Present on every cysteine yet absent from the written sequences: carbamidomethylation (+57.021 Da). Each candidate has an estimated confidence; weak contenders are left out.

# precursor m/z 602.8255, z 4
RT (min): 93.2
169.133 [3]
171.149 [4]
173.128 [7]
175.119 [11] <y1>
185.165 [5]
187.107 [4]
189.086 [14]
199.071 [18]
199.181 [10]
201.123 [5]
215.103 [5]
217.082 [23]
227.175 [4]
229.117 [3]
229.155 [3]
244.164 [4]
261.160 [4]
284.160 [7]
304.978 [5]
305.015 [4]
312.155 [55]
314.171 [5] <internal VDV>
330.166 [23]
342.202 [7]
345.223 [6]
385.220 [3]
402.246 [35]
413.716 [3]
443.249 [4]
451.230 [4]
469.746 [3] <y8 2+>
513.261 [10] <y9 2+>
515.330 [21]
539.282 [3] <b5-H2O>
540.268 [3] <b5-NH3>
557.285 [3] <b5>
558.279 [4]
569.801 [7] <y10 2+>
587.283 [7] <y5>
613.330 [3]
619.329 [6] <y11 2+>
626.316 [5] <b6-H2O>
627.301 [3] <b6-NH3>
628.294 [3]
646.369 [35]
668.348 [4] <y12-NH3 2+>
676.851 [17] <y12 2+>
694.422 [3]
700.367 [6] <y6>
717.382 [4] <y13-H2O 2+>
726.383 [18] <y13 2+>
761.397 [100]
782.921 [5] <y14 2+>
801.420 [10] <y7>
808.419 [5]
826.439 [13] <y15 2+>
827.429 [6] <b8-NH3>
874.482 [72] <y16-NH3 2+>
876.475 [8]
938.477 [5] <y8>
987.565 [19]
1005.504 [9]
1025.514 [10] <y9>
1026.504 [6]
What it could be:
* QLVDTSLSIVDVISHTLSTSHR [firm]
Modifications: none; Chemical formula: C103H174N30O36; Monoisotopic mass: 2407.2707 Da; Precursor mass error: +0.9 ppm; Bond coverage: 13 of 21; Order not fixed by the main ion series: Q1-T5, S6-L7, S18-H21

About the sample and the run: Proteins were subjected to digestion with trypsin. Instrument: Q Exactive HF-X; fragmentation: HCD.